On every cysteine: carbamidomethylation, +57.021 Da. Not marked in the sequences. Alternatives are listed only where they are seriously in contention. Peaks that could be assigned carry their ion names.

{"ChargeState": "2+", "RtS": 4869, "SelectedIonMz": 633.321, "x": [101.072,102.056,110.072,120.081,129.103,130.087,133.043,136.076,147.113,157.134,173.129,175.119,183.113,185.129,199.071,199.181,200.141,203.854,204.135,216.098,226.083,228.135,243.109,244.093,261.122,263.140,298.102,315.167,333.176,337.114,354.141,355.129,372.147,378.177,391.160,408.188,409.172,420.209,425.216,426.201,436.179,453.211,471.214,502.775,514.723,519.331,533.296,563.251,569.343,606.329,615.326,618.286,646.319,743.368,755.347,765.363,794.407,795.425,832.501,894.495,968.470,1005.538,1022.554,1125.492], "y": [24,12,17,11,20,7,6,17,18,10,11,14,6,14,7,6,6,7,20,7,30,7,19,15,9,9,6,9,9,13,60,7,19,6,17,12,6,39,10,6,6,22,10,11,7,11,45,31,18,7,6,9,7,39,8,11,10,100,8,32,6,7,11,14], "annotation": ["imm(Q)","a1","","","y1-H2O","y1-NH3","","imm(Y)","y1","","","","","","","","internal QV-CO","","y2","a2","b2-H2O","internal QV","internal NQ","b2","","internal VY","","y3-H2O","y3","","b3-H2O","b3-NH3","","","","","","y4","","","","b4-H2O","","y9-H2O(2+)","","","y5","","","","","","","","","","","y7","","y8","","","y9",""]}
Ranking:
#1 ENQVYVLSEGK (0.99)
Modified residues: none; Formula: C55H88N14O20; Monoisotopic mass: 1264.6299 Da; Explained intensity: 57%; Bonds covered: 8 of 10; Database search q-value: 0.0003; Measured neutral mass: 1264.627 Da; Order taken from the database: E1-N2, Y5-V6

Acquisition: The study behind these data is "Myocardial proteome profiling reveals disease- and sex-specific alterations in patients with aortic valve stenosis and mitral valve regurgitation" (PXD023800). Sample source (organism): Homo sapiens. Peptides were generated by digestion with trypsin. MS/MS fragmentation: HCD.